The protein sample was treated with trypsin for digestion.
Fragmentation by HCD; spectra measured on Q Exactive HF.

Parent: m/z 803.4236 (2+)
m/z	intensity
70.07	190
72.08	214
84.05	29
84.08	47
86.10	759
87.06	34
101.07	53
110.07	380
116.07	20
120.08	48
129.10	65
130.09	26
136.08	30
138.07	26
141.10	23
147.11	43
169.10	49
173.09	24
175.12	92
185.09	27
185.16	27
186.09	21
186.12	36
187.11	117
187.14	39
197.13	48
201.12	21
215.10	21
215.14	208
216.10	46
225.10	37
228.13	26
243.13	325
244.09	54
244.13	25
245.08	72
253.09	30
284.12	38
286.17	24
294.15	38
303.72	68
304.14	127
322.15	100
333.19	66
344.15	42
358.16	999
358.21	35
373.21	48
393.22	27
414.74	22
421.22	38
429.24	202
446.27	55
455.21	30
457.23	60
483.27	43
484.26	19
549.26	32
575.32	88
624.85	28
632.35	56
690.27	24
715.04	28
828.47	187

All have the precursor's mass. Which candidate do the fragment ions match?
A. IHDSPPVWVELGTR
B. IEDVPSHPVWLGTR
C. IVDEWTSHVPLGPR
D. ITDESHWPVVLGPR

Candidate B. The b and y ions that match come to 4 for A, 12 for B, 3 for C and 2 for D.

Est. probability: 0.99
Matched peaks: imm. P at 70.07, imm. V at 72.08, imm. E-18 at 84.05, imm. L/I at 86.10, imm. H at 110.07, y1 at 175.12, int(PS) at 185.09, int(DV-28) at 187.11, int(VP) at 197.13, int(DV) at 215.10, a2 at 215.14, int(SH) at 225.10, b2 at 243.13, int(ED) at 245.08, int(PSH-18) at 304.14, int(PSH) at 322.15, y3 at 333.19, int(EDV) at 344.15, b3 at 358.16, y7^2 at 414.74, int(VPSH) at 421.22, a4 at 429.24, y4 at 446.27, b4 at 457.23, y8^2 at 483.27, y10^2 at 575.32, y11^2 at 624.85, y5 at 632.35, y7 at 828.47